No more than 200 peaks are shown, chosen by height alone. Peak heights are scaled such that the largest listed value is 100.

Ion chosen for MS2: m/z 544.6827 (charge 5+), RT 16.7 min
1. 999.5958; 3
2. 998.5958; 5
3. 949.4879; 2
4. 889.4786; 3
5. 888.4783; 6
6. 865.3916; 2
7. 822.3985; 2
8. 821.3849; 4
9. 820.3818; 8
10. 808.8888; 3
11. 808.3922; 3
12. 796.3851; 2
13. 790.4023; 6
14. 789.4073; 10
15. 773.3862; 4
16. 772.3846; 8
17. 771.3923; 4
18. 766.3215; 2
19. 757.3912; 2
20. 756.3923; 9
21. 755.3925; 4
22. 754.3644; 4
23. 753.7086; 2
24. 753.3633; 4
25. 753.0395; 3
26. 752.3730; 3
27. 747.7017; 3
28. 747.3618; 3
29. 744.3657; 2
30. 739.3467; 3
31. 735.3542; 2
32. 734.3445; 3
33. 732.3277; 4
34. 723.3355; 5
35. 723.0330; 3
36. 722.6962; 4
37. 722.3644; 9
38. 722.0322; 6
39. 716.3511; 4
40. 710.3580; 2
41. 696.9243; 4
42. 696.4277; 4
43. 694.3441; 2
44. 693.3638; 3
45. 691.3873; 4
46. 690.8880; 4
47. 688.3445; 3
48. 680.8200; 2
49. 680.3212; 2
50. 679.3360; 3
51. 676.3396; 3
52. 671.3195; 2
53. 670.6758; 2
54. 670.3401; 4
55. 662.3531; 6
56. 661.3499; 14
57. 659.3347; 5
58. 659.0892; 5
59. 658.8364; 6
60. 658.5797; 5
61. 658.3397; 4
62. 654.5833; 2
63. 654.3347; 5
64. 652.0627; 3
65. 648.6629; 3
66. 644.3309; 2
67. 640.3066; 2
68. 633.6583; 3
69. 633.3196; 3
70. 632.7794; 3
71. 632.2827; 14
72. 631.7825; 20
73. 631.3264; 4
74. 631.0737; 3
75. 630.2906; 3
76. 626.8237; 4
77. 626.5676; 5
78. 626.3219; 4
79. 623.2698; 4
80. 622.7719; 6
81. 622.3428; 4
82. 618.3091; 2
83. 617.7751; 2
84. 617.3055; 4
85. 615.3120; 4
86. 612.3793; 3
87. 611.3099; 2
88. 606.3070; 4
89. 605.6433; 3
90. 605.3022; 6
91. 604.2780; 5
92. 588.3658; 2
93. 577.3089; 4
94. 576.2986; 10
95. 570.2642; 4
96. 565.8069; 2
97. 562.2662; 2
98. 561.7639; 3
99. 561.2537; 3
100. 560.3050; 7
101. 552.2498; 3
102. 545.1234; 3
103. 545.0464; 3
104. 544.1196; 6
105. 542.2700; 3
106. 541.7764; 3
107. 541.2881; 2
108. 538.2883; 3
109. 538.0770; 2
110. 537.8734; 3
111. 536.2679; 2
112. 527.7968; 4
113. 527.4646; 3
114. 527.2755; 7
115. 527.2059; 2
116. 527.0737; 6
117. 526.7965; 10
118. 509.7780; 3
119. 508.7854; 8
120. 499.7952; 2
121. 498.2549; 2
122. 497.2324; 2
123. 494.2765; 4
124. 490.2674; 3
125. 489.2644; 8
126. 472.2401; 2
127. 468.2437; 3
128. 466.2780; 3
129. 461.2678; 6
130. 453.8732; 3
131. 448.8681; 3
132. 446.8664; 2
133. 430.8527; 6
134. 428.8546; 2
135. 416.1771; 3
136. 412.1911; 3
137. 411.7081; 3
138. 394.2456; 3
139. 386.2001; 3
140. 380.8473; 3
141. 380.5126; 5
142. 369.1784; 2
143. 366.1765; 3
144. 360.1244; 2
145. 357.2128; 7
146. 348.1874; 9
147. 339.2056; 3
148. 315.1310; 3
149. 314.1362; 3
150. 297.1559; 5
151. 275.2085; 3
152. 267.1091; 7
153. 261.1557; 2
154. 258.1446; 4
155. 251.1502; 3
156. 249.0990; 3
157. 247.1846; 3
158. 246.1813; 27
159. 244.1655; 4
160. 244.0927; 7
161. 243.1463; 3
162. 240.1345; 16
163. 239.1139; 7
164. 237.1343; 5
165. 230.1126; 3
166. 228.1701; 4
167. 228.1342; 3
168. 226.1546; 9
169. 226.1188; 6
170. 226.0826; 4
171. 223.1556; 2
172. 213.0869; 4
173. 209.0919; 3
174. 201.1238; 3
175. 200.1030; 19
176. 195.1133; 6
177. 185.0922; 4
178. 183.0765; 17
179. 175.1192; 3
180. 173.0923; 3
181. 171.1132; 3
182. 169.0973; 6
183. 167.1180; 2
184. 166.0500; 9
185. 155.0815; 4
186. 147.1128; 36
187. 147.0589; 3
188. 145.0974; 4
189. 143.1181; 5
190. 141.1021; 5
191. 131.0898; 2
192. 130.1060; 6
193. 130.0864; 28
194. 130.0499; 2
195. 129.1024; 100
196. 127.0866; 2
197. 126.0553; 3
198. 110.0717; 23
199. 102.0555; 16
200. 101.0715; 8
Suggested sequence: AQEKVHEMEKEHLNKVQTANEVK
Reliability: 99%
Theoretical neutral mass: 2718.3759 Da
Precursor error: +0.4 ppm
Cleavages seen: 14 of 22
From protein: Kinesin-1 heavy chain (KIF5B, P33176)
Organism: Homo sapiens
Precursor neutral mass: 2718.377 Da
Order not shown by the fragments: A1-Q2, E3-V5, M8-E11, H12-L13, N20-E21
Ion assignments: 101.0715 [imm. Q]; 102.0555 [imm. E]; 110.0717 [imm. H]; 129.1024 [y1-18]; 130.0864 [y1-17]; 130.1060 [y1-18 isotope]; 131.0898 [y1-17 isotope]; 147.1128 [y1]; 183.0765 [b2-17]; 200.1030 [b2]; 228.1701 [y2-18]; 246.1813 [y2]; 247.1846 [y2 isotope]; 315.1310 [int(ANE)]; 357.2128 [y3-18]; 366.1765 [int(VHE)]; 386.2001 [y7-18^2+]; 411.7081 [b7^2+]; 416.1771 [int(TANE)]; 472.2401 [y4-17]; 489.2644 [y4]; 490.2674 [y4 isotope]; 508.7854 [y9^2+]; 560.3050 [y5]; 565.8069 [y10^2+]; 611.3099 [b15^3+]; 644.3309 [b16^3+]; 661.3499 [y6]; 662.3531 [y6 isotope]; 676.3396 [y17^3+]; 690.8880 [y12^2+]; 691.3873 [y12^2+ isotope]; 693.3638 [b6]; 722.0322 [y18^3+]; 722.3644 [y18^3+ isotope]; 722.6962 [y18^3+ 2nd isotope]; 723.0330 [y18^3+ 3rd isotope]; 771.3923 [y7-18]; 772.3846 [y7-17]; 773.3862 [y7-17 isotope]; 789.4073 [y7]; 822.3985 [b7]; 888.4783 [y8]; 889.4786 [y8 isotope]; 949.4879 [y16^2+]

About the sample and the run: Organism: Homo sapiens. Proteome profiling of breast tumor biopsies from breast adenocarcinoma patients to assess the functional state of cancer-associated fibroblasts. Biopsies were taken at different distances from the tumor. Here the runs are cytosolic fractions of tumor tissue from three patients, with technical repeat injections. Proteolysis was carried out with trypsin. The data were collected using HCD fragmentation.